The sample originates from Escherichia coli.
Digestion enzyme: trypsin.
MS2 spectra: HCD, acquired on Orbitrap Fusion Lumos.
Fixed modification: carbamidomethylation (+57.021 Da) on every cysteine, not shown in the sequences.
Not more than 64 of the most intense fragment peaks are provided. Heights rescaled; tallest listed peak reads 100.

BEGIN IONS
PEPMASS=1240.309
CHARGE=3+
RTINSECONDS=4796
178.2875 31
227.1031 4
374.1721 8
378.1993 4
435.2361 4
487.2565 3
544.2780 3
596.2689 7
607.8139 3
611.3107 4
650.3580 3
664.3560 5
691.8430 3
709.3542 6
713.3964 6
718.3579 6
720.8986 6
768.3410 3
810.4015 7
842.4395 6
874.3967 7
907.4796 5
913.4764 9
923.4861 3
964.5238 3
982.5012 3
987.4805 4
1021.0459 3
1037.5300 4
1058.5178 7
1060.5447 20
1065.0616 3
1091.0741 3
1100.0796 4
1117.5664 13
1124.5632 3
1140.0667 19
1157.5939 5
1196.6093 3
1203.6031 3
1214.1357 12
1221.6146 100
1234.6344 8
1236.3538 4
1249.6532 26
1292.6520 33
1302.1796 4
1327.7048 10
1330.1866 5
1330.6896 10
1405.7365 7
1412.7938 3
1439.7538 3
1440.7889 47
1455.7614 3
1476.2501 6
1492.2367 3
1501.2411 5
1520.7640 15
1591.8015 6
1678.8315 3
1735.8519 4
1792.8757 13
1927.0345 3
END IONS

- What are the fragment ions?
  378.1993: y4, 596.2689: y5, 709.3542: y6, 810.4015: y7, 923.4861: y8, 1037.5300: y9, 1124.5632: y10, 1221.6146: y11, 611.3107: y11++, 1292.6520: y12, 1405.7365: y13, 1520.7640: y14, 1591.8015: y15, 1678.8315: y16, 1735.8519: y17, 1792.8757: y18, 1140.0667: y22++, 1196.6093: y23++, 1330.1866: y26++, 713.3964: b7, 842.4395: b8, 913.4764: b9, 1060.5447: b10, 1117.5664: b11, 607.8139: b12++, 1327.7048: b13, 664.3560: b13++, 1440.7889: b14, 720.8986: b14++, 907.4796: b17++, 1927.0345: b18, 1021.0459: b20++, 1100.0796: b22++, 1157.5939: b23++, 1214.1357: b24++, 1249.6532: b25++, 1203.6031: y11-H2O, 1091.0741: b22-H2O++, 1412.7938: a14, 1234.6344: precursor-NH3+++, 227.1031: int PE, 374.1721: int PEF, 487.2565: int LPEF, 544.2780: int PEFLG, 1330.6896: y26++ isotope

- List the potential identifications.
  KASQNAIEAFGPLLPEFLGGSADLAPSNLTLW(+31.99)SGSK 0.90

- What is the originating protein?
  Transketolase 1 (tktA, P27302), residues 359 to 394.

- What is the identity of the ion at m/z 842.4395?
  The ion observed at m/z 842.4395 is b8. It represents the first 8 residues (KASQNAIE), charge 1+.